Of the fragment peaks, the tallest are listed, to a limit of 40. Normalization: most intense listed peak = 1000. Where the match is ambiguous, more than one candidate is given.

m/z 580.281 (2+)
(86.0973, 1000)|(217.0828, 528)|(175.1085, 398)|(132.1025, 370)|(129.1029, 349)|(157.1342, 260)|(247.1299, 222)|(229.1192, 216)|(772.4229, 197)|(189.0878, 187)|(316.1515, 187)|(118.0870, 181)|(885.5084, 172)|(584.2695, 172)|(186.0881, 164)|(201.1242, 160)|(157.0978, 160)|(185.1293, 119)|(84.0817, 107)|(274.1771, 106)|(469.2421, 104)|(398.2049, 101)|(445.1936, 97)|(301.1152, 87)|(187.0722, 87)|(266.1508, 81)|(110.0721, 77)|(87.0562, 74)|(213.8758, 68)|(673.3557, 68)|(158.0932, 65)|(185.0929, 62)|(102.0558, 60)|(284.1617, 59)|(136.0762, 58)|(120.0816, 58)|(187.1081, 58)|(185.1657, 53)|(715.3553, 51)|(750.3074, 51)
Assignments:
  132.1025 y1
  247.1299 y2
  217.0828 b2
  316.1515 b3
  445.1936 b4
  229.1192 y2-18
  189.0878 a2
  157.0978 int PS-28
  158.0932 int NA-28
  185.0929 int PS
  186.0881 int NA
  187.0722 int AD
  187.1081 int SV
  266.1508 int PSV-18
  284.1617 int PSV
  301.1152 int NAD
  398.2049 int PSVN
  469.2421 int PSVNA
  584.2695 int PSVNAD
  86.0973 L/I immonium
  87.0562 N immonium
  102.0558 E immonium
Call: SEVEPSVNADL
Confidence in the match: 99%
Other contenders: none found
PTMs: none
Chemical formula: C48H78N12O21
Theoretical neutral mass: 1158.5404 Da
Matched intensity: 62%
Bond coverage: 5 of 10
Species: Homo sapiens
Observed mass: 1158.547 Da
Order not fixed by the main ion series: S1-E2, P5-A9

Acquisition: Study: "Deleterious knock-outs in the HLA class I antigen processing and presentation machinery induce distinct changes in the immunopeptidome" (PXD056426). Derived from Homo sapiens. Conditions of this sample: strain: HAP1; material: cultured cells; extract: HLA class I immunopeptides (W6/32 immunoprecipitation). Keep in mind that nobody digested this sample with a protease before measuring it. The measurements used Q Exactive HF as the mass spectrometer and HCD for fragmentation.